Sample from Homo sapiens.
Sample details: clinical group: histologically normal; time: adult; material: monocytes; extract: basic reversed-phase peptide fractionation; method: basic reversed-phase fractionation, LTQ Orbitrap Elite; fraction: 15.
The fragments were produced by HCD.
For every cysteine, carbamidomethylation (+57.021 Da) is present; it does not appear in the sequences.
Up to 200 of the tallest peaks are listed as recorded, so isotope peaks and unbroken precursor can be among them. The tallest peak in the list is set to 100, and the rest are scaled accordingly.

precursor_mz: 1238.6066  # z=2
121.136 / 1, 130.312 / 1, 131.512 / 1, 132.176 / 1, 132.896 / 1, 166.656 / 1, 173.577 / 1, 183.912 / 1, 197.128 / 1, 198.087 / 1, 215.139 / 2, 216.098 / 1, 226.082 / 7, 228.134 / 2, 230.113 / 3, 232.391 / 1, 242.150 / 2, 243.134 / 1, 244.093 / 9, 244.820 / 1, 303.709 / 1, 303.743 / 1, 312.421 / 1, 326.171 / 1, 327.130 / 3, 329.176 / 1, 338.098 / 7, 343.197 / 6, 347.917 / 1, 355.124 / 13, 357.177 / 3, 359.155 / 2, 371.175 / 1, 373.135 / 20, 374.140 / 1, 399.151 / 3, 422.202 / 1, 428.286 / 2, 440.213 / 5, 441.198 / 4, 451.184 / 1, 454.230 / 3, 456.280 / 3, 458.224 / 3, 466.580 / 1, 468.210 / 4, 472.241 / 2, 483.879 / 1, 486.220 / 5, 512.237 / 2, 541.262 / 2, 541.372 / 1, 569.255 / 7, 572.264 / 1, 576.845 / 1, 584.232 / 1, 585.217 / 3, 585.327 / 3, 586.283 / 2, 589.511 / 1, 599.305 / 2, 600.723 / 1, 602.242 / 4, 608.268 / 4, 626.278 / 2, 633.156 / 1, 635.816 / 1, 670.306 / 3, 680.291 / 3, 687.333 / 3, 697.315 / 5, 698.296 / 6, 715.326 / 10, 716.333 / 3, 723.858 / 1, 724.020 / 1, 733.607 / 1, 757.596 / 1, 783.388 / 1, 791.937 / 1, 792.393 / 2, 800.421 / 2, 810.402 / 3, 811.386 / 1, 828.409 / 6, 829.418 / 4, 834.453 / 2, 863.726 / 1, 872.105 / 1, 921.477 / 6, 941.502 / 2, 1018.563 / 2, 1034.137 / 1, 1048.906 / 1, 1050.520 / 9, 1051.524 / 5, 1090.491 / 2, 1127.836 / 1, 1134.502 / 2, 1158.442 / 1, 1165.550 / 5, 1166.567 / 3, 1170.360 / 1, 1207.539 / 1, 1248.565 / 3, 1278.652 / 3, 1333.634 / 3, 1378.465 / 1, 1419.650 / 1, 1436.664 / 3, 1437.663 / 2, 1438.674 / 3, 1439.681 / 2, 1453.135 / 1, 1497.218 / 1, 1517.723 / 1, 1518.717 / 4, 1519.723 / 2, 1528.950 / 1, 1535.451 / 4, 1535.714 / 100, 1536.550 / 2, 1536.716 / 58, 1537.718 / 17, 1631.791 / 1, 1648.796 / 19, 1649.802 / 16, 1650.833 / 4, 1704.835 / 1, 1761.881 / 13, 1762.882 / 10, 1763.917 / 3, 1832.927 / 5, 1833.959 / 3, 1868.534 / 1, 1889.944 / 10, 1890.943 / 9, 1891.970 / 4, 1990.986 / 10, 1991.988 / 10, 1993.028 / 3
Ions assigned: 197.128 [internal-IT-H2O] | 215.139 [internal-IT] | 216.098 [a2] | 226.082 [b2-H2O] | 228.134 [internal-NL] | 230.113 [internal-TGA] | 242.150 [internal-GAL] | 243.134 [internal-EI] | 244.093 [b2] | 343.197 [internal-ITGA] | 355.124 [b3-H2O] | 357.177 [internal-NEI] | 371.175 [internal-LPC] | 373.135 [b3] | 374.140 [b3 13C] | 458.224 [a4] | 468.210 [b4-H2O] | 486.220 [b4] | 569.255 [b5-H2O] | 626.278 [b6-H2O] | 687.333 [a7] | 697.315 [b7-H2O] | 698.296 [b7-NH3] | 715.326 [b7] | 716.333 [b7 13C] | 810.402 [b8-H2O] | 811.386 [b8-NH3] | 828.409 [b8] | 829.418 [b8 13C] | 834.453 [y7] | 921.477 [y8] | 941.502 [b9] | 1050.520 [y9] | 1051.524 [y9 13C] | 1165.550 [y10] | 1438.674 [y12] | 1439.681 [y12 13C] | 1535.714 [y13] | 1536.716 [y13 13C] | 1537.718 [y13 13C2] | 1631.791 [y14-NH3] | 1648.796 [y14] | 1649.802 [y14 13C] | 1761.881 [y15] | 1762.882 [y15 13C] | 1832.927 [y16] | 1889.944 [y17] | 1890.943 [y17 13C] | 1990.986 [y18] | 1991.988 [y18 13C]
Possible sequences:
  ENEITGALLPCLDESRFENLGV	0.99
Chemical formula: C106H170N28O38S; Theoretical neutral mass: 2475.1952 Da; Matched intensity: 71%; Species: Homo sapiens; Measured neutral mass: 2475.199 Da; Order taken from the database: E1-N2, C11-L12, R16-V22